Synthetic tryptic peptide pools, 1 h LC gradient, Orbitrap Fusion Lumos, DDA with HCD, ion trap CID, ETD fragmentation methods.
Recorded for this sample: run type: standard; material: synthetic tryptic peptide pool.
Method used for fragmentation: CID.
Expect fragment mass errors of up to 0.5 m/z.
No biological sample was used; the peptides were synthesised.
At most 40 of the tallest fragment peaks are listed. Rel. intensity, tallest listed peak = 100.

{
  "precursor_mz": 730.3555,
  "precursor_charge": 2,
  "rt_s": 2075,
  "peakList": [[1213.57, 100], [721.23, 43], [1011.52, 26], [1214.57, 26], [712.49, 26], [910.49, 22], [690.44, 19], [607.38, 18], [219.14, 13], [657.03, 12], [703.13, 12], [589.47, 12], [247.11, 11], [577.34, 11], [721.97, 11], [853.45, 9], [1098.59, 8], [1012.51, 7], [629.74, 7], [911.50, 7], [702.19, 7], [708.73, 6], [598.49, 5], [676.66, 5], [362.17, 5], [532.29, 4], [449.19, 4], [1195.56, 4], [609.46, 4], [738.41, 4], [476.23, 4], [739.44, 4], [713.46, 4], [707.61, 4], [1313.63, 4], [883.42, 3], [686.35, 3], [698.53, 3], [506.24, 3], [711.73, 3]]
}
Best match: FVN(deam)STGYLTEAEK, firm
Modifications: deamidation on N3
Formula: C65H98N14O24
Mass error: +5.9 ppm
Explained intensity: 77%
Cleavages seen: 10 of 12
Measured neutral mass: 1458.696 Da
Stretches of unproven order: E10-E12
Annotation:
a2: 219.14
b2: 247.11
b3: 362.17
b4: 449.19
y4: 476.23
y9²⁺: 506.24
b5-H2O: 532.29
y5: 577.34
y11-H2O²⁺: 598.49
b6 or y11²⁺: 607.38
y12²⁺: 657.03
y6: 690.44
p-H2O²⁺: 721.23
y7: 853.45
b8: 883.42
y8: 910.49
y8 13C: 911.50
y9: 1011.52
y9 13C: 1012.51
y10: 1098.59
y11-H2O: 1195.56
y11: 1213.57
y11 13C: 1214.57
b12: 1313.63